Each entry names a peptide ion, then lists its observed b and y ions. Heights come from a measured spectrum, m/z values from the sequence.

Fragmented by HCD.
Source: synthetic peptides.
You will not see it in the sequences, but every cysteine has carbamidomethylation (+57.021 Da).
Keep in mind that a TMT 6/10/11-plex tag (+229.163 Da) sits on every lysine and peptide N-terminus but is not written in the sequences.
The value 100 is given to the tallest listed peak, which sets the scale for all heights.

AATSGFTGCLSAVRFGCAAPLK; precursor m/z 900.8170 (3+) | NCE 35
293.710 4 y3 2+
301.207 57 b1
372.244 38 b2
376.276 73 y1
473.292 30 b3
489.360 9 y2
560.324 18 b4
586.413 100 y3
617.346 18 b5
624.858 6 y9 2+
657.450 28 y4
674.392 6 y10 2+
709.911 8 y11 2+
728.487 12 y5
753.427 7 y12 2+
764.414 32 b6
804.922 14 b14 2+
809.969 5 y13 2+
865.462 21 b7
888.517 10 y6
906.967 4 b16 2+
918.495 18 y15 2+
922.483 14 b8
945.539 24 y7
969.019 22 y16 2+
986.982 7 b17 2+
1022.501 21 b18 2+
1042.553 11 y17 2+
1058.019 38 b19 2+
1071.063 27 y18 2+
1082.514 19 b9
1092.607 28 y8
1106.546 7 b20 2+
1114.579 42 y19 2+
1163.088 20 b21 2+
1165.103 45 y20 2+
1195.598 15 b10
1200.622 54 y21 2+
1248.708 4 y9
1282.630 9 b11
1353.667 10 b12
1452.735 6 b13
1505.846 5 y12

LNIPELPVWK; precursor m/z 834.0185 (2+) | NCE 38
343.254 34 b1
376.276 33 y1
457.297 100 b2
562.355 28 y2
570.381 37 b3
661.423 2 y3
758.476 33 y4
796.477 12 b5
871.560 6 y5
909.561 8 b6
1000.603 1 y6
1097.656 18 y7
1105.682 2 b8
1210.740 1 y8

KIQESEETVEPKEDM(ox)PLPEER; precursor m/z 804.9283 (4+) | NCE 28
304.162 50 y2
777.428 100 b14 3+
793.408 25 y11 2+
816.448 50 b10 2+

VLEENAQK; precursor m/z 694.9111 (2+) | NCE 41
329.239 98 b1
376.276 100 y1
442.323 28 b2
504.334 23 y2
571.365 67 b3
575.371 19 y3
689.414 22 y4
700.408 24 b4
814.451 40 b5
885.488 17 b6
947.500 18 y6
1013.547 20 b7
1060.584 53 y7

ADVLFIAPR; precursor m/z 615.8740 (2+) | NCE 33
175.119 29 y1
272.172 34 y2
301.207 27 b1
343.209 19 y3
416.234 100 b2
456.293 9 y4
515.303 30 b3
603.361 19 y5
628.387 64 b4
716.445 17 y6
775.455 77 b5
815.514 57 y7
888.539 32 b6
930.541 20 y8
959.576 42 b7
1056.629 4 b8

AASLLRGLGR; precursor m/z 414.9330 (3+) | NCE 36
175.119 41 y1
232.140 12 y2
279.677 5 y5 2+
301.207 17 b1
336.219 2 y6 2+
345.224 7 y3
372.244 27 b2
392.761 2 y7 2+
402.246 71 y4
421.276 12 b6 2+
436.277 5 y8 2+
449.787 10 b7 2+
459.276 100 b3
471.796 20 y9 2+
506.329 10 b8 2+
534.840 24 b9 2+
558.347 2 y5
572.361 66 b4
685.445 12 b5

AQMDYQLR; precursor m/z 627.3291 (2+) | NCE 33
175.119 33 y1
288.203 4 y2
301.207 17 b1
416.262 2 y3
429.266 12 b2
560.306 8 b3
579.325 87 y4
675.333 100 b4
694.352 3 y5
825.392 7 y6
838.397 16 b5
953.451 11 y7
966.455 24 b6
1079.539 9 b7

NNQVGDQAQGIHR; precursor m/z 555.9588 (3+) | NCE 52
156.593 5 y2 2+
175.119 74 y1
312.178 61 y2
344.213 99 b1
425.262 5 y3
458.256 93 b2
482.283 34 y4
586.315 100 b3
610.342 16 y5
681.379 16 y6
685.383 10 b4
742.405 5 b5
809.438 7 y7
857.431 13 b6
924.465 3 y8
981.486 4 y9

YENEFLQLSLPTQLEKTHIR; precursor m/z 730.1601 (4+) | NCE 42
175.119 16 y1
288.203 4 y2
393.234 10 b1
425.262 5 y3
442.287 7 y5 2+
484.623 2 y10 3+
506.809 2 y6 2+
522.276 15 b2
526.310 4 y4
563.351 6 y7 2+
627.380 5 y8 2+
636.319 22 b3
669.404 2 y15 3+
677.904 11 y9 2+
718.426 7 y16 3+
726.430 78 y10 2+
765.362 100 b4
782.972 8 y11 2+
826.488 18 y12 2+
883.030 9 y13 2+
912.430 57 b5
947.060 2 y14 2+
1012.610 5 y6
1025.514 16 b6
1125.694 3 y7
1153.573 6 b7
1253.753 2 y8
1354.800 2 y9
1451.853 6 y10

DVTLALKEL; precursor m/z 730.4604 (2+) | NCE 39
345.197 100 b1
444.266 38 b2
545.313 48 b3
600.392 28 b7 2+
618.402 31 y3
658.397 39 b4
664.913 18 b8 2+
729.434 58 b5
731.486 20 y4
802.524 22 y5
842.518 21 b6
915.608 9 y6
1016.655 13 y7
1115.724 8 y8

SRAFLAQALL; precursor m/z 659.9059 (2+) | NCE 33
132.102 2 y1
245.186 10 y2
316.223 1 y3
402.750 3 b5 2+
438.269 4 b6 2+
501.808 2 y9 2+
502.298 49 b7 2+
537.817 100 b8 2+
594.359 65 b9 2+
804.493 1 b5
875.530 3 b6
1003.589 4 b7
1074.626 7 b8

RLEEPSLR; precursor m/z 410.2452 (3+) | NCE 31
175.119 41 y1
193.639 11 b1 2+
236.648 23 y4 2+
250.181 1 b2 2+
288.203 5 y2
314.703 47 b3 2+
375.235 19 y3
379.224 41 b4 2+
427.750 8 b5 2+
471.266 53 b6 2+
472.288 100 y4
527.808 21 b7 2+
601.330 25 y5
628.398 2 b3
730.373 4 y6
757.441 3 b4
843.457 4 y7
941.525 7 b6

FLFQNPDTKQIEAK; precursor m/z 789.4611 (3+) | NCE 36
376.276 27 y1
377.239 44 b1
447.313 31 y2
490.323 40 b2
576.355 25 y3
587.882 9 y6 2+
637.391 28 b3
638.405 100 y7 2+
689.440 19 y4
744.445 47 y9 2+
765.450 29 b4
775.443 11 b9 2+
801.467 19 y10 2+
817.498 17 y5
839.472 18 b10 2+
865.496 15 y11 2+
879.493 35 b5
896.014 10 b11 2+
939.030 29 y12 2+
960.535 15 b12 2+
995.572 21 y13 2+
996.054 23 b13 2+
1091.572 38 b7
1174.756 2 y6
1192.620 4 b8
1275.804 6 y7
1390.831 3 y8
1487.883 10 y9